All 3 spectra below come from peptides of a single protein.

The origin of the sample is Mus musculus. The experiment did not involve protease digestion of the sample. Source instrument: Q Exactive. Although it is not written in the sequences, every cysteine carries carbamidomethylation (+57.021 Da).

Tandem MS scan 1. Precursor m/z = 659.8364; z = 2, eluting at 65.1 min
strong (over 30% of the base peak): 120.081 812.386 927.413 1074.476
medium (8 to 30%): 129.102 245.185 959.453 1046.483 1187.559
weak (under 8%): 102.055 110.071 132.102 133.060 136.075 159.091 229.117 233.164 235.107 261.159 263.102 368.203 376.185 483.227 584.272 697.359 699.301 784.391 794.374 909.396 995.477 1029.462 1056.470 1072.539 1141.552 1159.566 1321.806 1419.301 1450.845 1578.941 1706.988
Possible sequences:
1) DPNRESLDFLL, secure, 99%
Explained peaks:
- 102.06: immonium E
- 120.08: immonium F
- 132.10: y1
- 229.12: LD internal
- 233.16: FL-28 internal
- 235.11: DF-28 internal
- 245.19: y2
- 261.16: FL internal
- 263.10: DF internal
- 368.20: PNR internal
- 376.19: LDF internal
- 483.23: b4
- 584.27: PNRES internal
- 697.36: PNRESL internal
- 699.30: b6
- 784.39: a7
- 794.37: b7-18
- 812.39: b7
- 909.40: b8-18
- 927.41: b8
- 1046.48: a9
- 1056.47: b9-18
- 1074.48: b9
- 1159.57: a10
- 1187.56: b10

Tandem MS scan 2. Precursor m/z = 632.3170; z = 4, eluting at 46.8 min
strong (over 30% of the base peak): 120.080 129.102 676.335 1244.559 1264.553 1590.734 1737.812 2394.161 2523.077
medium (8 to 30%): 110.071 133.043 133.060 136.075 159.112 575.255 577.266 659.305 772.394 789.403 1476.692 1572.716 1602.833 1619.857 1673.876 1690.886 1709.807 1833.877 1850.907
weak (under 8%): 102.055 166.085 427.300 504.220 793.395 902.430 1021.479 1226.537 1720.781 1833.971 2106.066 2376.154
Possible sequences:
1) KCNTATCATQRLANFLVRSSNN, probable, 90%
Explained peaks:
- 120.08: immonium F
- 133.04: immonium C(cam)
- 133.06: y1
- 504.22: b4
- 575.26: b5
- 577.27: y5
- 659.31: y6-17
- 676.34: y6
- 772.39: y7-17
- 789.40: y7
- 1476.69: b13
- 1572.72: b14-18
- 1590.73: b14
- 1602.83: y14-17
- 1619.86: y14
- 1673.88: y15-17
- 1690.89: y15
- 1709.81: a15
- 1720.78: b15-17
- 1737.81: b15
- 1833.88: b16-17
- 1850.91: b16
- 2106.07: b18
- 2376.15: b21-18
- 2394.16: b21

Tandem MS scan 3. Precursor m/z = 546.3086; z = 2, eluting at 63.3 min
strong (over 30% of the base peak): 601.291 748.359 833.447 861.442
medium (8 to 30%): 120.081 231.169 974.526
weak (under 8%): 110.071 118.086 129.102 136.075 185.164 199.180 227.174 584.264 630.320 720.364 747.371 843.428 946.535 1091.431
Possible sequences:
1) RESLDFLLV, secure, 99%
Explained peaks:
- 118.09: y1
- 120.08: immonium F
- 199.18: LL-28 internal
- 227.17: LL internal
- 231.17: y2
- 584.26: b5-17
- 601.29: b5
- 720.36: a6
- 748.36: b6
- 833.45: a7
- 843.43: b7-18
- 861.44: b7
- 946.54: a8
- 974.53: b8

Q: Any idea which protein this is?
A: Islet amyloid polypeptide (Iapp, P12968).

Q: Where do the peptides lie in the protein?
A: KCNTATCATQRLANFLVRSSNN (38-59), DPNRESLDFLL (82-92), RESLDFLLV (85-93).

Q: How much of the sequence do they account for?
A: They cover 37% of the protein, 34 of its 93 residues.